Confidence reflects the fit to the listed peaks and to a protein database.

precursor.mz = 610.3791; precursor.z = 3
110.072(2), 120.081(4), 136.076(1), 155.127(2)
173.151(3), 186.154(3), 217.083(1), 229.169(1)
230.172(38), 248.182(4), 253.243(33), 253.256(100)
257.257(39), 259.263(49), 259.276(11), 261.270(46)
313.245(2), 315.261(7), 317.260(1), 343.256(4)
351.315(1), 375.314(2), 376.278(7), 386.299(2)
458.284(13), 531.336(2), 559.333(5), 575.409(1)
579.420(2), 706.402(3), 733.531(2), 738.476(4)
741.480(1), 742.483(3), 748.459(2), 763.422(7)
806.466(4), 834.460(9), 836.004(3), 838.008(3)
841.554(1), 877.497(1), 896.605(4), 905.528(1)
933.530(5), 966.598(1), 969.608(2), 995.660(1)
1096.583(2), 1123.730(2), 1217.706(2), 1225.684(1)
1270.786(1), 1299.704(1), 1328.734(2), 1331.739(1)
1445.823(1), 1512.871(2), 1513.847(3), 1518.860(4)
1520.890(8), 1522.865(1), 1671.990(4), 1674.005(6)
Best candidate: [TMT6plex]-LDTFGAVYK[TMT6plex]K[TMT6plex] [99%]
PTMs: a TMT 6/10/11-plex tag on the N-terminus, a TMT 6/10/11-plex tag on K9 and a TMT 6/10/11-plex tag on K10; Elemental formula: C78[13C]12H144N15[15N]3O21; Mass error: +4.8 ppm; Matched intensity: 24%; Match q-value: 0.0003; Source protein: 40S ribosomal protein S7 (MGAL_10B002301, A0A8B6BRR2); Location: 175-184; Organism: Mytilus galloprovincialis; Observed mass: 1828.115 Da
Fragment ions: y1 at 376.278, y2 at 733.531, y3 at 896.605, y6 at 1123.730, b1 at 343.256, b2 at 458.284, b3 at 559.333, b4 at 706.402, b5 at 763.422, b6 at 834.460, b7 at 933.530, a1 at 315.261, a3 at 531.336, a6 at 806.466, a7 at 905.528, imm F at 120.081, imm Y at 136.076, whole tag at 230.172

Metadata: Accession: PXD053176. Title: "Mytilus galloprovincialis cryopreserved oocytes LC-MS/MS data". Organism: Mytilus galloprovincialis. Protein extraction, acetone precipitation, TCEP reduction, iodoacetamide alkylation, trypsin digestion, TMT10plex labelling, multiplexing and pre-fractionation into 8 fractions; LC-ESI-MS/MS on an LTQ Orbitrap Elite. Recorded for this sample: material: oocytes; multiplexed conditions: seawater control, DMSO 1.5 M, ethylene glycol 1.5 M, each cryoprotectant with flash freezing or monitored slow freezing; fraction: 8. The enzyme used for digestion was trypsin. Instrument: LTQ Orbitrap Elite.